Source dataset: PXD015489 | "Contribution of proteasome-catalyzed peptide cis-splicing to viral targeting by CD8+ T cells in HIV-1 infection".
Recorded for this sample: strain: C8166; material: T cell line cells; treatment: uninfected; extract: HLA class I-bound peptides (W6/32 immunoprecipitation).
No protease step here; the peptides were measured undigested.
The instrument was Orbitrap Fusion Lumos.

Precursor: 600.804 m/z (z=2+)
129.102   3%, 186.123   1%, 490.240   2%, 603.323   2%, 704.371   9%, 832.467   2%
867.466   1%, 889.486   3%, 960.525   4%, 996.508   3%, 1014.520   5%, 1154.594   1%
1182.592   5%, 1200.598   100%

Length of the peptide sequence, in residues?
A total of 10 residues.

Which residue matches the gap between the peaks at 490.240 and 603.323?
Peak-to-peak difference 113.083; matches leucine or isoleucine (L/I), residue mass 113.084.

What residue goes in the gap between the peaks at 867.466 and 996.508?
The residue matching the gap of 129.042 is glutamate (E), residue mass 129.043.

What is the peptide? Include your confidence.
1. [-17.0265]-QEAGKTIREW (secure, 99%)

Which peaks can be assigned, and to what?
p	1200.60
y5	704.37
y8	960.53
b9	996.51
y7	889.49
y4	603.32
y6	832.47
y3	490.24
b8	867.47

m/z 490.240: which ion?
The ion at m/z 490.240 is y3, corresponding to the last 3 residues (REW), charge 1+.

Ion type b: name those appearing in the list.
b8 and b9.

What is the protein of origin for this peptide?
Cotranscriptional regulator ARB2A (ARB2A, Q8WUF8), residues 329 to 338.

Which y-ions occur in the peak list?
y3, y4, y5, y6, y7 and y8.